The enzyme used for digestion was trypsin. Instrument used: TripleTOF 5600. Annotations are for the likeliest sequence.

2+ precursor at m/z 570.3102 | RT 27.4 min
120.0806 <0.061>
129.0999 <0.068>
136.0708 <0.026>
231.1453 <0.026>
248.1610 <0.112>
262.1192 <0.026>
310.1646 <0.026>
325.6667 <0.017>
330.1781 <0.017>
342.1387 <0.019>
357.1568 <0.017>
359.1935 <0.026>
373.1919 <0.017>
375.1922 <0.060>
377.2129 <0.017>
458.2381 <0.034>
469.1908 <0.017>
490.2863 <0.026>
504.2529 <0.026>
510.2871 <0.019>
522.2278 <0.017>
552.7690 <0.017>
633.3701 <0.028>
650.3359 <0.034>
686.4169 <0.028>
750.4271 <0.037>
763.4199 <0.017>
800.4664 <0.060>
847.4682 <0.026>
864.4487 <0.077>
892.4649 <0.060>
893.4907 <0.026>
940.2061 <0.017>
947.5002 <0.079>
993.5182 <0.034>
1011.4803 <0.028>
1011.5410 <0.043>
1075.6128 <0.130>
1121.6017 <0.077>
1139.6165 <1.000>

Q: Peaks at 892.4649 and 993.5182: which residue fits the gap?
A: Peak-to-peak difference 101.0533; matches threonine (T), residue mass 101.0477.

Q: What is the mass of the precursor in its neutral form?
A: Taking the proton mass 1.00728 off the m/z and then multiplying by 2 gives 1138.606 Da.

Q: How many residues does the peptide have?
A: 9 amino acid residues.

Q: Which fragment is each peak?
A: 248.1610 is y2; 490.2863 is y4; 864.4487 is y7; 650.3359 is b5; 325.6667 is b5++; 763.4199 is b6; 892.4649 is b7; 993.5182 is b8; 359.1935 is y3-H2O; 310.1646 is y5-H2O++; 373.1919 is b3-NH3; 1139.6165 is parent; 120.0806 is F immonium

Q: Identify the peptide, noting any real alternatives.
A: KFNLM(ox)LETK [secure]